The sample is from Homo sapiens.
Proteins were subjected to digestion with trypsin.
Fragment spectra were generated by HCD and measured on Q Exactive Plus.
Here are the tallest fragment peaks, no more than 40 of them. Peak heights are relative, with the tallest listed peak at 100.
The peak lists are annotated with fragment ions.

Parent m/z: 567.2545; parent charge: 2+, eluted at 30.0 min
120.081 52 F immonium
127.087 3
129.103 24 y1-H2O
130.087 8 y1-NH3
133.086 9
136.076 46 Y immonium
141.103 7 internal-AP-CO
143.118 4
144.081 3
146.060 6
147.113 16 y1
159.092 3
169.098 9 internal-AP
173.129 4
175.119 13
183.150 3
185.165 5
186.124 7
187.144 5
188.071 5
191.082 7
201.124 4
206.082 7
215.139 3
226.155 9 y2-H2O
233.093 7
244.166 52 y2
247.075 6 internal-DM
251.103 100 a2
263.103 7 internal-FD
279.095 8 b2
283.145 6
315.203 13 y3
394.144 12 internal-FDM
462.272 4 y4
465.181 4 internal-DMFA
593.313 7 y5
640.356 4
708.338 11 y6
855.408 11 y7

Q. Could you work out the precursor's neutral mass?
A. 1132.494 Da, calculated as (m/z − 1.00728) × 2.

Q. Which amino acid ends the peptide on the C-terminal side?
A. Lysine, i.e. K.

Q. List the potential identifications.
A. DYFDMFAPK, 99%

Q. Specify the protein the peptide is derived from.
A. Paxillin (PXN, P49023), residues 467 to 475.

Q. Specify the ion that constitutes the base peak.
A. At m/z 251.103: a2, corresponding to the first 2 residues (DY), charge 1+, minus CO.

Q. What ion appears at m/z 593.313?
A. m/z 593.313 = y5; the last 5 residues (MFAPK), charge 1+.